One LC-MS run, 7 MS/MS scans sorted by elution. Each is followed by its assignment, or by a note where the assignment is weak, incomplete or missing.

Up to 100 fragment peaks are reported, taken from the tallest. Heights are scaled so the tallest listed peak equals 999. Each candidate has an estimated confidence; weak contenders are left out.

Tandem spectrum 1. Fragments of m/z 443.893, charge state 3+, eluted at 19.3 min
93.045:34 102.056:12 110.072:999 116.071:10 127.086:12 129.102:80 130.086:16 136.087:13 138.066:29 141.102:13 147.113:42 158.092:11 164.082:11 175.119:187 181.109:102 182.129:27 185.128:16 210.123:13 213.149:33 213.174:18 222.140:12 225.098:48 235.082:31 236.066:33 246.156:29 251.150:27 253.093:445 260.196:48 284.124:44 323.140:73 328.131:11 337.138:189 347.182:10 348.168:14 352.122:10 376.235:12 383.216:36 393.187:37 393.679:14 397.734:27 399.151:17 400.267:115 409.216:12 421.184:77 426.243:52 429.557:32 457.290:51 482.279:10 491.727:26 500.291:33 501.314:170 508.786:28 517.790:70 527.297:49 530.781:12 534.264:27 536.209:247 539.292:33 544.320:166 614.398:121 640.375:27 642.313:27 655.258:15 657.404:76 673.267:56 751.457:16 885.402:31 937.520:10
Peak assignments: 110.072 -> immonium H; 158.092 -> y1-NH3; 175.119 -> y1; 222.140 -> y3 2+; 225.098 -> a2; 235.082 -> b2-H2O; 251.150 -> int(HL); 253.093 -> b2; 284.124 -> int(DPA); 328.131 -> b6-H2O 2+; 337.138 -> b6 2+; 393.187 -> a4; 393.679 -> b7 2+; 397.734 -> y6 2+; 399.151 -> int(DPAD); 421.184 -> b4; 426.243 -> y3-NH3; 527.297 -> y4-NH3; 530.781 -> y9-NH3 2+; 534.264 -> int(PADHL); 536.209 -> b5; 539.292 -> y9 2+; 544.320 -> y4; 640.375 -> y5-NH3; 655.258 -> b6-H2O; 657.404 -> y5; 673.267 -> b6
First choice: HDPADHLTPK(carb)R
Estimated confidence: highly likely, 90%
Elemental formula: C56H88N20O18
Calculated mass: 1328.6585 Da
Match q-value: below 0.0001
Taxon: Dreissena polymorpha

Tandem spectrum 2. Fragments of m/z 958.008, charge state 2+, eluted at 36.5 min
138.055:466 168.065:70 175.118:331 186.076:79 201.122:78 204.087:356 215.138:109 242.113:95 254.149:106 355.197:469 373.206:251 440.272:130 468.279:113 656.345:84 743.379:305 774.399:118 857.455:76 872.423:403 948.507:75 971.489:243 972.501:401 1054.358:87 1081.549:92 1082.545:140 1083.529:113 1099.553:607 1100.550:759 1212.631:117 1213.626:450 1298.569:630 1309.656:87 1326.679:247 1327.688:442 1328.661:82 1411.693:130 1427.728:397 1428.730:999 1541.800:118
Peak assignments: 175.118 -> y1; 201.122 -> b2; 215.138 -> int(TI); 254.149 -> b3-H2O; 355.197 -> b4-H2O; 373.206 -> b4; 440.272 -> y3; 468.279 -> b5-H2O; 656.345 -> y5; 743.379 -> y6; 872.423 -> y7; 948.507 -> p-NH3 2+; 971.489 -> y8; 972.501 -> y8 isotope; 1081.549 -> y9-H2O; 1082.545 -> y9-H2O isotope; 1099.553 -> y9; 1100.550 -> y9 isotope; 1212.631 -> y10; 1213.626 -> y10 isotope; 1309.656 -> y11-NH3; 1326.679 -> y11; 1327.688 -> b13-NH3; 1427.728 -> y12; 1428.730 -> y12 isotope
First choice: LSATITNIQVESSEHKR with an M+2 precursor
Estimated confidence: almost certain, 99%
Elemental formula: C80H137N25O29
Calculated mass: 1912.0014 Da
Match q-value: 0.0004
Taxon: Dreissena polymorpha

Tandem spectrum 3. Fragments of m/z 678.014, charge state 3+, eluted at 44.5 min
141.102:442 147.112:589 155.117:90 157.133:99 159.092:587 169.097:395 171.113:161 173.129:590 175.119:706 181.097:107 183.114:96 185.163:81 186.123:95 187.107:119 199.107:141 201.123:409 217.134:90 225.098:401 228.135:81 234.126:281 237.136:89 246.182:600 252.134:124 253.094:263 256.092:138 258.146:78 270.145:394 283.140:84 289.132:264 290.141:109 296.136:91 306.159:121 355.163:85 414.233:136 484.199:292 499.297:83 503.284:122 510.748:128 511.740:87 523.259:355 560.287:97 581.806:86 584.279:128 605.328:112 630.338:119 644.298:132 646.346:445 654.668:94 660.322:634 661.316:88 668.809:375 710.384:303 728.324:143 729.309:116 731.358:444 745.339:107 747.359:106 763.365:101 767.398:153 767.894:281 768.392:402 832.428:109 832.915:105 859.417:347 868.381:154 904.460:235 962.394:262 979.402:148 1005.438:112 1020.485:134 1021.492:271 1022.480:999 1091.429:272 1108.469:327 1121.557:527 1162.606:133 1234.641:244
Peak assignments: 141.102 -> a2; 169.097 -> b2; 175.119 -> y1; 252.134 -> b3-H2O; 270.145 -> b3; 414.233 -> int(N(deam)GKL); 511.740 -> y8 2+; 523.259 -> y4; 660.322 -> y5; 710.384 -> y12 2+; 731.358 -> y6; 767.894 -> y13 2+; 768.392 -> y13 2+ isotope; 859.417 -> y7; 1022.480 -> y8; 1121.557 -> y9; 1234.641 -> y10
First choice: APTVEN(deam)GKLVYQAHFNSR
Estimated confidence: highly likely, 90%
Elemental formula: C90H138N26O28
Calculated mass: 2031.0174 Da
Taxon: Dreissena polymorpha

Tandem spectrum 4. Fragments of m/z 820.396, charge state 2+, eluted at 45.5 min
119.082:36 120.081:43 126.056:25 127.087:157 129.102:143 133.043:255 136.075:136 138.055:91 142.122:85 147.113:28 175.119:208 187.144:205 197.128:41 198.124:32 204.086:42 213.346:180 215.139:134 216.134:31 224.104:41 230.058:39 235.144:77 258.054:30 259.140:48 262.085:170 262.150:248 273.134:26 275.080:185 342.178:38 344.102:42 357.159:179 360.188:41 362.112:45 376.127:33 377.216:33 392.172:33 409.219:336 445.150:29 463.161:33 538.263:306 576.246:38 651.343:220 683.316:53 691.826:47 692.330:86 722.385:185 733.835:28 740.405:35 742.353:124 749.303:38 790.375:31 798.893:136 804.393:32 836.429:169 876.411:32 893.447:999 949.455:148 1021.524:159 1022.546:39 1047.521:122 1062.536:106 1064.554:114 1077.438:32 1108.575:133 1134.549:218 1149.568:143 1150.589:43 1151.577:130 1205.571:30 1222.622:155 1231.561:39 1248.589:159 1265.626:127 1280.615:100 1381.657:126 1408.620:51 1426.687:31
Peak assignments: 120.081 -> immonium F; 133.043 -> immonium C(cam); 175.119 -> y1; 187.144 -> a2; 197.128 -> b2-H2O; 215.139 -> b2; 259.140 -> int(SK(carb)); 262.085 -> int(TC(cam)); 262.150 -> y2; 275.080 -> int(C(cam)N); 344.102 -> int(C(cam)NS-H2O); 357.159 -> b3-H2O; 362.112 -> int(C(cam)NS); 376.127 -> int(TC(cam)N); 409.219 -> y3; 463.161 -> int(TC(cam)NS); 538.263 -> y4; 576.246 -> b5; 651.343 -> y5; 722.385 -> y6; 836.429 -> y7; 876.411 -> y8-NH3; 893.447 -> y8; 1047.521 -> y9-NH3; 1064.554 -> y9; 1134.549 -> y10-NH3; 1151.577 -> y10; 1231.561 -> b11; 1248.589 -> y11-NH3; 1265.626 -> y11; 1408.620 -> y12-NH3
First choice: ITC(cam)NSK(carb)GNALEFSR
Estimated confidence: highly likely, 90%
Elemental formula: C67H110N22O24S
Calculated mass: 1638.7784 Da
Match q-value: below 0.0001
Taxon: Dreissena polymorpha

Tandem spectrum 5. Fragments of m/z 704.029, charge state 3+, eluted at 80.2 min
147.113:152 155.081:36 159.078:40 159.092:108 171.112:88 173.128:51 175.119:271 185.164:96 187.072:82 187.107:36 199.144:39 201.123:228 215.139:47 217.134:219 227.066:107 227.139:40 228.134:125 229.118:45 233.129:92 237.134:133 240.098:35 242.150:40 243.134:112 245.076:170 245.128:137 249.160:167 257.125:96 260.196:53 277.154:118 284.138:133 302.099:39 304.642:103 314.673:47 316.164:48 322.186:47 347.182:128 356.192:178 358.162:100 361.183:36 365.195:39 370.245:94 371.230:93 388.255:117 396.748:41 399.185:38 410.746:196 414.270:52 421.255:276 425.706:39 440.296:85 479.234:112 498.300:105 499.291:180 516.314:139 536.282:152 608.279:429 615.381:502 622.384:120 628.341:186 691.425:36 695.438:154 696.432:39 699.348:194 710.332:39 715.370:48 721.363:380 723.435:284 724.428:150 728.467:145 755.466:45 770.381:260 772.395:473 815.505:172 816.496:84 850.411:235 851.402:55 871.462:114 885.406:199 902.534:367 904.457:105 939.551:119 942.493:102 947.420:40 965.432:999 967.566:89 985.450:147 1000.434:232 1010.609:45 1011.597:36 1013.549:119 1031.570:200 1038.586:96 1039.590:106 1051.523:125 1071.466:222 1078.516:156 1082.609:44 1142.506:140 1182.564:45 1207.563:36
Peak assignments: 147.113 -> y1; 237.134 -> b2; 260.196 -> y2; 304.642 -> b5 2+; 347.182 -> b3-H2O; 356.192 -> int(VQQ); 358.162 -> int(LED); 361.183 -> b6 2+; 365.195 -> b3; 370.245 -> y3-H2O; 371.230 -> y3-NH3; 388.255 -> y3; 425.706 -> b7 2+; 479.234 -> b4; 498.300 -> y4-H2O; 499.291 -> y4-NH3; 516.314 -> y4; 608.279 -> b5; 615.381 -> y5; 721.363 -> b6; 728.467 -> y6; 815.505 -> y7; 850.411 -> b7; 902.534 -> y8; 947.420 -> b8-H2O; 965.432 -> b8; 1031.570 -> y9; 1078.516 -> b9; 1207.563 -> b10
First choice: HVQNELEDLESSIVQQLK with an M+1 precursor
Estimated confidence: highly likely, 90%
Elemental formula: C90H149N25O33
Calculated mass: 2108.0750 Da
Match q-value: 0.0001

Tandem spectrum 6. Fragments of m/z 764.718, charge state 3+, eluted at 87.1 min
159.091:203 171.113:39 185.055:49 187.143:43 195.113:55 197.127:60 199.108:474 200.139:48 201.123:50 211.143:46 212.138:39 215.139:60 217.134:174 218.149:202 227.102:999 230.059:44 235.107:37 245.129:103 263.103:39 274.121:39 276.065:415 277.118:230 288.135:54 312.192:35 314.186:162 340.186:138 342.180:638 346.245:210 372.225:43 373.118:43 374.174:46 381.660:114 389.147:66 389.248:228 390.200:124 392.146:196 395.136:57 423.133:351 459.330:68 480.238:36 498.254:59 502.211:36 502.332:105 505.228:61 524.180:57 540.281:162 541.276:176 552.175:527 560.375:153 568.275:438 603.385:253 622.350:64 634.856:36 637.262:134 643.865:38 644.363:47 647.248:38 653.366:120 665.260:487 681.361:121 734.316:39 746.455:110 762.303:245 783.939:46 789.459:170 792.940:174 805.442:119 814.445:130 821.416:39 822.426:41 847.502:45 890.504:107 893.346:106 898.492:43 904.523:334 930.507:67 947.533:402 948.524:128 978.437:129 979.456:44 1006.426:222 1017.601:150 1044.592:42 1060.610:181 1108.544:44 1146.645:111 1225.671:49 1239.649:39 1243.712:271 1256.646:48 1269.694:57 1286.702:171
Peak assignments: 159.091 -> immonium W; 200.139 -> y2-H2O; 201.123 -> y2-NH3; 218.149 -> y2; 276.065 -> b2; 340.186 -> int(ELP); 342.180 -> int(PPF); 372.225 -> y3-NH3; 389.248 -> y3; 390.200 -> int(FEL); 392.146 -> int(DFE); 395.136 -> a3; 423.133 -> b3; 498.254 -> int(PEIGT); 502.332 -> y4; 505.228 -> int(DFEL); 524.180 -> a4; 552.175 -> b4; 568.275 -> int(PPFPE); 603.385 -> y5; 634.856 -> y11-H2O 2+; 637.262 -> a5; 643.865 -> y11 2+; 644.363 -> y11 2+ isotope; 647.248 -> b5-H2O; 665.260 -> b5; 681.361 -> int(PPFPEI); 734.316 -> a6; 762.303 -> b6; 789.459 -> y6; 805.442 -> y14-H2O 2+; 814.445 -> y14 2+; 890.504 -> y7; 930.507 -> y8-NH3; 947.533 -> y8; 978.437 -> a8; 1006.426 -> b8; 1060.610 -> y9; 1269.694 -> y11-NH3; 1286.702 -> y11
First choice: C(cam)DFELPPFPEIGTWTIK(carb)AK
Estimated confidence: highly likely, 90%
Elemental formula: C107H158N24O30S
Calculated mass: 2291.1296 Da
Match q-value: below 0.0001
Taxon: Dreissena polymorpha

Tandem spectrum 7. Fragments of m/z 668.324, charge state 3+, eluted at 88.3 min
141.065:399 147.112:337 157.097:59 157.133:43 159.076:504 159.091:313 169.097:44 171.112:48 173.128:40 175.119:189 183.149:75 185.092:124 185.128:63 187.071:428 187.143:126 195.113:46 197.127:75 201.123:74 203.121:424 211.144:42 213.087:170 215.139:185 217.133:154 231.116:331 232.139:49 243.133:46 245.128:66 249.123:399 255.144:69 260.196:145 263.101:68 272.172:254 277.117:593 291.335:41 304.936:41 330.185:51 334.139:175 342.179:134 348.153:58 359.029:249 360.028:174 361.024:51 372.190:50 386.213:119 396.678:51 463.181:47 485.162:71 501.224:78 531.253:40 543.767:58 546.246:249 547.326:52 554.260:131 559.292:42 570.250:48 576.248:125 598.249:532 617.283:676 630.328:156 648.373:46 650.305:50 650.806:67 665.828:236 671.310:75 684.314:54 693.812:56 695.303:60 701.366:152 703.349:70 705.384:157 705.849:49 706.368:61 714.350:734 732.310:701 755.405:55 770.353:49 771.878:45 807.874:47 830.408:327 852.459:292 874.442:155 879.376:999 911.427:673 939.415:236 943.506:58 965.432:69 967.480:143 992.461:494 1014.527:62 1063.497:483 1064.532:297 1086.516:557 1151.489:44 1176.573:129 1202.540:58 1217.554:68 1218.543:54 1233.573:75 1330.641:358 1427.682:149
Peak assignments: nothing assigned
First choice: no peptide assigned

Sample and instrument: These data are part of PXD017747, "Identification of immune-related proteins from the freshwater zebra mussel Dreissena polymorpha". The sample analysed here came from Dreissena polymorpha. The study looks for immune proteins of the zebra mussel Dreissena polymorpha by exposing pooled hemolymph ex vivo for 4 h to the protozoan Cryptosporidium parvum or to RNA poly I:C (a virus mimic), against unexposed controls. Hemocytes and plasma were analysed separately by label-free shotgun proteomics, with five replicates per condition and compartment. The protease used was trypsin. Run on Q Exactive HF.